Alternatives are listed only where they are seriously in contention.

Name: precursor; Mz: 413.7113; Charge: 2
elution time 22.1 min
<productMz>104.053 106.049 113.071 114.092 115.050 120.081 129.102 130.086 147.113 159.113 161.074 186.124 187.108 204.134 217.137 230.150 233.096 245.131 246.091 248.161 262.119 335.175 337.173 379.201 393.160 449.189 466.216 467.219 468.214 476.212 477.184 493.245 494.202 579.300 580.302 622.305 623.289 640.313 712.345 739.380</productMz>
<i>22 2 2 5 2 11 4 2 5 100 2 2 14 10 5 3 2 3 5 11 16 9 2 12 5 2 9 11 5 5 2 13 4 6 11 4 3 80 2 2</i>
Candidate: SVFNMTK
Certainty: 99%
Runners-up: none close
PTMs: none | Molecular formula: C36H59N9O11S | Monoisotopic mass: 825.4055 Da | Precursor error: +3.1 ppm | Backbone bonds with an ion: 6 of 6 | Protein's organism: Cellulophaga lytica | Order not fixed by the main ion series: none
Peak assignments:
* 147.113 = y1
* 248.161 = y2
* 379.201 = y3
* 493.245 = y4
* 640.313 = y5
* 739.380 = y6
* 187.108 = b2
* 129.102 = y1-H2O
* 130.086 = y1-NH3
* 230.150 = y2-H2O
* 476.212 = y4-NH3
* 622.305 = y5-H2O
* 623.289 = y5-NH3
* 159.113 = a2
* 233.096 = internal-MT
* 262.119 = internal-FN
* 393.160 = internal-FNM
* 104.053 = imm. M
* 120.081 = imm. F
Further peaks fit a co-eluting peptide: GGMIMMGK/2 at m/z 412.70, with b2 115.050, y2 204.134, b3 246.091, y3 335.175, y4 466.216, y5 579.300

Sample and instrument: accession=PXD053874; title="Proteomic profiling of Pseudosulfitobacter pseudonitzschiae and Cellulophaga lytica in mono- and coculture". The study covers Cellulophaga lytica and Pseudosulfitobacter pseudonitzschiae. Peptides were produced with trypsin as the protease. Instrument = Orbitrap Exploris 480; fragmentation = HCD.